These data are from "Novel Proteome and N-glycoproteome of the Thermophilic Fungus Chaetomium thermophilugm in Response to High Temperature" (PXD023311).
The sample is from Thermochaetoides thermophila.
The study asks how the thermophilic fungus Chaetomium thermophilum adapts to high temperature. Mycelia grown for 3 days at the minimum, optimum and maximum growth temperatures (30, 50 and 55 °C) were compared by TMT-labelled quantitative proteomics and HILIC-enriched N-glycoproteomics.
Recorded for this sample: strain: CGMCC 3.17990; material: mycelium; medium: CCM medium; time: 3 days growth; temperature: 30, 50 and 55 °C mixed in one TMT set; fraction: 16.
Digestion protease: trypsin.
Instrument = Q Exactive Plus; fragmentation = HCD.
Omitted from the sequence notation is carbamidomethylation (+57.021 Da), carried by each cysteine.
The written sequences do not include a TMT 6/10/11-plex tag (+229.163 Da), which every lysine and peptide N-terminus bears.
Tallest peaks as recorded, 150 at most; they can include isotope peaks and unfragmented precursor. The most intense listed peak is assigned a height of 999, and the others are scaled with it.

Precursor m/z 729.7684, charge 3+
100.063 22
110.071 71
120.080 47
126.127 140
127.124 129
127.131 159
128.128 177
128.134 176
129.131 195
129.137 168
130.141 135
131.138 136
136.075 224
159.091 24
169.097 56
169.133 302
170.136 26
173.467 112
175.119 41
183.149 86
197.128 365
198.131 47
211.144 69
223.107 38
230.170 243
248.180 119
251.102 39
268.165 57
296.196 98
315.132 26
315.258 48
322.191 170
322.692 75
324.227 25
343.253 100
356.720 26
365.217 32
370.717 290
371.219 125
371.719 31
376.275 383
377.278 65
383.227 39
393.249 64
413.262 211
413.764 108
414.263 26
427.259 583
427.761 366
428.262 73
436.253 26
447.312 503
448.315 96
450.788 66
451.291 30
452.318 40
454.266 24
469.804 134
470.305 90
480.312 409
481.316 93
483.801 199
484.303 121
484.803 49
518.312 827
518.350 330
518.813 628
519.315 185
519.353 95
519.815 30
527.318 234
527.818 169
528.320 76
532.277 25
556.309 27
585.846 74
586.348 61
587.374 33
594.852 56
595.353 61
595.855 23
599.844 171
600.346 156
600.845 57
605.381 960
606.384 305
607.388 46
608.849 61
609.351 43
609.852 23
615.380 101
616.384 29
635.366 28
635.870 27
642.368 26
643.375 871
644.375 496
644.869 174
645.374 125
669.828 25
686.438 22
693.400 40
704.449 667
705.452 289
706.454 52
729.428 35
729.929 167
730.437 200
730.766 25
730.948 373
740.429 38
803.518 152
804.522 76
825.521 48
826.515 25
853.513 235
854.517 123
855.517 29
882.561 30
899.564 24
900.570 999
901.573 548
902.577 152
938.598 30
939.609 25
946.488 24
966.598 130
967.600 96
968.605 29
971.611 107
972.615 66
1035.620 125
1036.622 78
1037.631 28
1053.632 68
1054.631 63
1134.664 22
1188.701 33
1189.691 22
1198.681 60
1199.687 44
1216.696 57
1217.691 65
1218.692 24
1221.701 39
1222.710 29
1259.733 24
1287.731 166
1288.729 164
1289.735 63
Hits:
#1 IHYPLISYAPVVSAAK (confidence 99%)
PTMs: only the fixed ones
Elemental formula: C99[13C]8H169N21[15N]2O25
Calculated mass: 2186.2869 Da
Matched intensity: 88%
Bond coverage: 15 of 15
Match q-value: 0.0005
Protein match: Tubulin alpha chain (CTHT_0073290, G0SHT4)
Annotation:
110.071 immonium H
126.127 reporter
127.124 reporter
127.131 reporter
128.128 reporter
128.134 reporter
129.131 reporter
129.137 reporter
130.141 reporter
131.138 reporter
136.075 immonium Y
169.097 int AP
169.133 int PV-CO
170.136 int PV-CO 13C
183.149 int PL-CO
197.128 int PV
198.131 int PV 13C
211.144 int PL
223.107 int SY-CO
230.170 cleaved tag
251.102 int SY
268.165 int APV
296.196 int PVV
315.258 a1
322.191 b3++
322.692 b3++ 13C
324.227 int PLI
343.253 b1
370.717 b4++
371.219 b4++ 13C
371.719 b4++ 13C2
376.275 y1
377.278 y1 13C
383.227 int PVVS
427.259 b5++
427.761 b5++ 13C
428.262 b5++ 13C2
447.312 y2
448.315 y2 13C
450.788 y7++
451.291 y7++ 13C
452.318 a2
454.266 int PVVSA
480.312 b2
481.316 b2 13C
483.801 b6++
484.303 b6++ 13C
484.803 b6++ 13C2
518.312 b7-H2O++
518.350 y3
518.813 b7-H2O++ 13C
519.315 b7-H2O++ 13C2
519.353 y3 13C
519.815 b7-H2O++ 13C3
527.318 b7++
527.818 b7++ 13C
528.320 b7++ 13C2
587.374 y4-H2O
599.844 b8-H2O++
600.346 b8-H2O++ 13C
600.845 b8-H2O++ 13C2
605.381 y4
606.384 y4 13C
607.388 y4 13C2
608.849 b8++
609.351 b8++ 13C
609.852 b8++ 13C2
615.380 a3
616.384 a3 13C
635.366 b9-H2O++
635.870 b9-H2O++ 13C
643.375 b3
644.375 b3 13C
645.374 b3 13C2
686.438 y5-H2O
704.449 y5
705.452 y5 13C
706.454 y5 13C2
740.429 b4
803.518 y6
804.522 y6 13C
825.521 a5
853.513 b5
854.517 b5 13C
855.517 b5 13C2
882.561 y7-H2O
900.570 y7
901.573 y7 13C
902.577 y7 13C2
938.598 a6
939.609 a6 13C
966.598 b6
967.600 b6 13C
968.605 b6 13C2
971.611 y8
972.615 y8 13C
1035.620 b7-H2O
1036.622 b7-H2O 13C
1037.631 b7-H2O 13C2
1053.632 b7
1054.631 b7 13C
1134.664 y9
1188.701 a8
1198.681 b8-H2O
1199.687 b8-H2O 13C
1216.696 b8
1217.691 b8 13C
1218.692 b8 13C2
1221.701 y10
1222.710 y10 13C
1259.733 a9
1287.731 b9
1288.729 b9 13C
1289.735 b9 13C2